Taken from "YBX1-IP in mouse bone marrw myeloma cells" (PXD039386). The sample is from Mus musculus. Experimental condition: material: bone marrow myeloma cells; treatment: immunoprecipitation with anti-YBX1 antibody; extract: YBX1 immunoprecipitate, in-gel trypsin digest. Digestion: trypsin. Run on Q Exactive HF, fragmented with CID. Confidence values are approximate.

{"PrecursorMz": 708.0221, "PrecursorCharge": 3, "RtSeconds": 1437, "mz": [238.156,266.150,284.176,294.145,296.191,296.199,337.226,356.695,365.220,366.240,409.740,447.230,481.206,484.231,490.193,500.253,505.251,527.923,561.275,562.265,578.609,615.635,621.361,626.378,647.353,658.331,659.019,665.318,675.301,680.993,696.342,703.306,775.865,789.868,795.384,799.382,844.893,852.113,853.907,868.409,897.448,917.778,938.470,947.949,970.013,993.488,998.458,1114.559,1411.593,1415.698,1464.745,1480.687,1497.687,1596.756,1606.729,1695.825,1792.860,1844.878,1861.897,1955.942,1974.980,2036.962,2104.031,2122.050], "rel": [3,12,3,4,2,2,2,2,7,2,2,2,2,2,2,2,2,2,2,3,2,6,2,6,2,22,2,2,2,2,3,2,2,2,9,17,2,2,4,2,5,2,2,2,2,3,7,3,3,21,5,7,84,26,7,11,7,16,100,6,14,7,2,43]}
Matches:
- FLS[Dehydrated]PVVPNYDNVHPNYHK, high
Mods: dehydration on S3
Calculated monoisotopic mass: 2121.0432 Da
Share of listed intensity explained: 72%
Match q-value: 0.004
Neutral mass: 2121.044 Da
Fragment annotation:
266.15  int(S[Dehydrated]PV)
284.18  y2
296.20  int(PVV)
365.22  int(S[Dehydrated]PVV)
447.23  y3
490.19  int(PNYD)
561.28  y4
562.27  y9 2+
658.33  y5
703.31  int(PNYDNV)
789.87  y13-H2O 2+
795.38  y6
1114.56  b10
1464.75  b13
1480.69  y12-NH3
1497.69  y12
1596.76  y13
1695.83  y14
1792.86  y15
1844.88  y16-NH3
1861.90  y16
1974.98  y17
2122.05  p